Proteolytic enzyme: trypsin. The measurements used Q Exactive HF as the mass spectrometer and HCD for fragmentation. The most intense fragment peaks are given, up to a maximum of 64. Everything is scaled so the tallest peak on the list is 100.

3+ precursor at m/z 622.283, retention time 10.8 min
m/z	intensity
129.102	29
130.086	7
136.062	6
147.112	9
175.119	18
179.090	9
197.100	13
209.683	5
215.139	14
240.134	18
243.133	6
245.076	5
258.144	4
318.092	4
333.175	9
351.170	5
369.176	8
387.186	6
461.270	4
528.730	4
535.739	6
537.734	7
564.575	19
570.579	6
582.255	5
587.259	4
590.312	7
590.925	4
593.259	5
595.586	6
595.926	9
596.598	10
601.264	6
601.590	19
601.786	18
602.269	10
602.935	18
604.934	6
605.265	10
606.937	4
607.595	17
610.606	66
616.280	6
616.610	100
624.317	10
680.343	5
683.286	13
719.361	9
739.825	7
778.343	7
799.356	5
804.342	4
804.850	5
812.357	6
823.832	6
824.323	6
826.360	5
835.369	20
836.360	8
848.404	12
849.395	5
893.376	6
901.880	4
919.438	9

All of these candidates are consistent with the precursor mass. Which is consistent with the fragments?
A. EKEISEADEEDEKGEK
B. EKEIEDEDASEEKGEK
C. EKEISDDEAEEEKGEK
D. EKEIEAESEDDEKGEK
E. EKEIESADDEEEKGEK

C, that is, EKEISDDEAEEEKGEK.

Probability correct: 99%
Matched peaks: y(1) = 147.112 | y(3) = 333.175 | y(4) = 461.270 | y(5) = 590.312 | y(6) = 719.361 | y(7) = 848.404 | y(8) = 919.438 | y(10)^2 = 582.255 | y(12)^2 = 683.286 | y(13)^2 = 739.825 | y(14)^2 = 804.342 | b(2) = 258.144 | b(3) = 387.186 | y(1)-H2O = 129.102 | y(1)-NH3 = 130.086 | b(2)-H2O = 240.134 | b(3)-H2O = 369.176 | p-H2O^3 = 616.280 | p-NH3^3 = 616.610 | SDD internal = 318.092 | y(14)^2 isotope = 804.850